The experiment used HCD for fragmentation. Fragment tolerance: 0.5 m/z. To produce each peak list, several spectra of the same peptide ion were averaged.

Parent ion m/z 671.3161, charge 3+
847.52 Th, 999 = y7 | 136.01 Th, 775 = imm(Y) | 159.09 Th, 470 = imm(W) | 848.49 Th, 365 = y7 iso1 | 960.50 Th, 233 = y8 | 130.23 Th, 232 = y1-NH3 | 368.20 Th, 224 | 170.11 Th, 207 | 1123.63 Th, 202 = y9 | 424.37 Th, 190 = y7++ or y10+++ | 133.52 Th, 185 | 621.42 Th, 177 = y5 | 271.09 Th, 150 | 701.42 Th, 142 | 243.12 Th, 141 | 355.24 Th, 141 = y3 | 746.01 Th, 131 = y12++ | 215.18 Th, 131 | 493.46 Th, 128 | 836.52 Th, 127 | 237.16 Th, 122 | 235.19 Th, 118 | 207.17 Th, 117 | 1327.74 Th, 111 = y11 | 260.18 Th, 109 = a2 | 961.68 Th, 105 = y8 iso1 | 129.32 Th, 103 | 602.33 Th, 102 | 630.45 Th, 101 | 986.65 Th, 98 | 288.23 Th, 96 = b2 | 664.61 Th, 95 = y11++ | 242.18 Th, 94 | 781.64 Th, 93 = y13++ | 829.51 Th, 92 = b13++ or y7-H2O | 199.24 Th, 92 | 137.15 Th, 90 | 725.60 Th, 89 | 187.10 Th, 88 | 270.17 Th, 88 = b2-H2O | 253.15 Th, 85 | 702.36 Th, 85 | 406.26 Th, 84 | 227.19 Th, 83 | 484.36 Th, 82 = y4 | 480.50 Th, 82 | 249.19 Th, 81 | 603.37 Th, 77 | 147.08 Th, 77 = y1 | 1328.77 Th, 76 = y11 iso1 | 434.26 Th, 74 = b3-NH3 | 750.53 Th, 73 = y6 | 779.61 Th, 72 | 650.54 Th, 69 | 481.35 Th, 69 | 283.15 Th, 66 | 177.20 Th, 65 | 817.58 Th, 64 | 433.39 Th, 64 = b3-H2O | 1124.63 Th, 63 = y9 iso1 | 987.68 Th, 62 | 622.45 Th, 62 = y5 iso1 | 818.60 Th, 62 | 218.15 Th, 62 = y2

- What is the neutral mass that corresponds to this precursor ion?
  It is 2010.926 Da, since (m/z − 1.00728) × 3 gives that value.

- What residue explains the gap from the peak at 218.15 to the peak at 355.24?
  The gap is 137.09, which matches histidine (H), residue mass 137.06.

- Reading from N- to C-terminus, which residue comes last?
  That is lysine (K).

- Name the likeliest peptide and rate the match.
  WTYAYGFYLPEHEHAK
Posterior probability: 0.99
Other candidates: -